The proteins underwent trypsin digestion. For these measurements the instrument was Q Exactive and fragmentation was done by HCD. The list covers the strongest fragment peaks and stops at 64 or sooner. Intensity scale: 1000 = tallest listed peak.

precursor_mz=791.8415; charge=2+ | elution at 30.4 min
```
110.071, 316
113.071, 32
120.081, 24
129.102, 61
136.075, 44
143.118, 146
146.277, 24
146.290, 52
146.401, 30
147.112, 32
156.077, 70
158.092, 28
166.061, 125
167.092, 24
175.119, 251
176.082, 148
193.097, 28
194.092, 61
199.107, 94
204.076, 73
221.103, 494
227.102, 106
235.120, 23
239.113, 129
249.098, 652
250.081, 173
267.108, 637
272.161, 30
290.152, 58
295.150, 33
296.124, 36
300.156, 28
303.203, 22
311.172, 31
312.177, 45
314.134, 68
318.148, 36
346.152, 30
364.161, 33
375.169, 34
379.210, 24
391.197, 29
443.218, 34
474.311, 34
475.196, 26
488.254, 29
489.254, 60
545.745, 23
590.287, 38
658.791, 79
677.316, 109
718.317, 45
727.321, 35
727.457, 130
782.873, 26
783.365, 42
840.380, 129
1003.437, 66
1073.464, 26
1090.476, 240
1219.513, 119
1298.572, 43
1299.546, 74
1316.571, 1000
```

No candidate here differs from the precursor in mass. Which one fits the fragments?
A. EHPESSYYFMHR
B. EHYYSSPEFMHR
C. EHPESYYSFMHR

The answer is EHPESYYSFMHR, option C. Matched b and y ions: 13 for A, 8 for B and 15 for C.

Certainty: very high, 99%
What each peak is:
Imm-H: 110.071
Imm-F: 120.081
Imm-Y: 136.075
y1-NH3: 158.092
y1: 175.119
internal-PE-CO: 199.107
internal-PE: 227.102
internal-HP: 235.120
a2: 239.113
b2-H2O: 249.098
b2: 267.108
y2-NH3: 295.150
internal-PES-H2O: 296.124
y2: 312.177
internal-PES: 314.134
b3-H2O: 346.152
b3: 364.161
y3: 443.218
b4-H2O: 475.196
y8²⁺: 545.745
y4: 590.287
y10²⁺: 658.791
y5: 677.316
y11-H2O²⁺: 718.317
y11²⁺: 727.321
y6: 840.380
y7: 1003.437
y8: 1090.476
y9: 1219.513
y10-H2O: 1298.572
y10-NH3: 1299.546
y10: 1316.571